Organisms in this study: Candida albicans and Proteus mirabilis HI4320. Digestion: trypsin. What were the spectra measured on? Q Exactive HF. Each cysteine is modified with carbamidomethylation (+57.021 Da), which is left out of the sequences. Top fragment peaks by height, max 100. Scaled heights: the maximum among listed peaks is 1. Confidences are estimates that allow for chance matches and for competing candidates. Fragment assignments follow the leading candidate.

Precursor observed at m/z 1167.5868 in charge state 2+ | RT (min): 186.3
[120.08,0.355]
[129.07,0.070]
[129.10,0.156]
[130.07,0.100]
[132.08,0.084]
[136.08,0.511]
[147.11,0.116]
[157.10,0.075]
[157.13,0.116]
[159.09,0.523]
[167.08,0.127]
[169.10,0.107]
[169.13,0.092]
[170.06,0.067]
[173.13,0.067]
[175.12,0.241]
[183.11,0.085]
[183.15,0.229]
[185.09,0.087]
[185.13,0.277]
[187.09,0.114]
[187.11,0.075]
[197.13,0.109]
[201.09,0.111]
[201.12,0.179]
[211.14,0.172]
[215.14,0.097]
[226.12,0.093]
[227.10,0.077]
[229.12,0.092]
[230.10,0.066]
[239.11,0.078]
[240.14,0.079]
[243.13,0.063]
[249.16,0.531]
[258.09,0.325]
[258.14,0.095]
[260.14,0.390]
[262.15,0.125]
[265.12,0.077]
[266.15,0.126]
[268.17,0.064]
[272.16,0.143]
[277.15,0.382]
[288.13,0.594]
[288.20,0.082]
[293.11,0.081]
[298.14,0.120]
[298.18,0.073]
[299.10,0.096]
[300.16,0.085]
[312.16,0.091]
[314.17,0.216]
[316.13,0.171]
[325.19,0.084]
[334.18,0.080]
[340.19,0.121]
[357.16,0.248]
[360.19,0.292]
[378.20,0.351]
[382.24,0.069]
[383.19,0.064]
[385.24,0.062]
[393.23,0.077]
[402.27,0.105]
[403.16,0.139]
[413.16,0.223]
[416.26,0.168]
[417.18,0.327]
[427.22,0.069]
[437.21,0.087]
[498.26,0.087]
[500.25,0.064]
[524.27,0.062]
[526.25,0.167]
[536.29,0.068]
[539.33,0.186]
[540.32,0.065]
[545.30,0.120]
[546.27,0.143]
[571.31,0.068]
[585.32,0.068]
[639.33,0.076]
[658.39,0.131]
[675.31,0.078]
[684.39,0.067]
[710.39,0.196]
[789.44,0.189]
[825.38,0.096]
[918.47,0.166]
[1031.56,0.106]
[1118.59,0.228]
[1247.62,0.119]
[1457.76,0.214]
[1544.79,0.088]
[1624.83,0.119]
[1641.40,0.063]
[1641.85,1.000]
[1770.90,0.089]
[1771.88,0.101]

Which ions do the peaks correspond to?
175.12 (y1 +R); 288.20 (y2 +L); 416.26 (y3 +Q); 545.30 (y4 +E); 658.39 (y5 +L); 789.44 (y6 +M); 918.47 (y7 +E); 1031.56 (y8 +I); 1118.59 (y9 +S); 1247.62 (y10 +E); 1457.76 (y12 +PL); 1544.79 (y13 +S); 1641.85 (y14 +P); 1770.90 (y15 +E); 277.15 (b2 +YI); 378.20 (b3 +T); 1624.83 (y14-NH3); 360.19 (b3-H2O); 546.27 (b4-H2O); 675.31 (b5-H2O); 1771.88 (b15-H2O); 249.16 (a2); 298.18 (SPL internal); 340.19 (PLE internal); 417.18 (TWE internal); 427.22 (SPLE internal); 136.08 (imm Y); 159.09 (imm W)

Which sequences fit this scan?
1. YITWEPSPLESIEMLEQLR: confident, 99%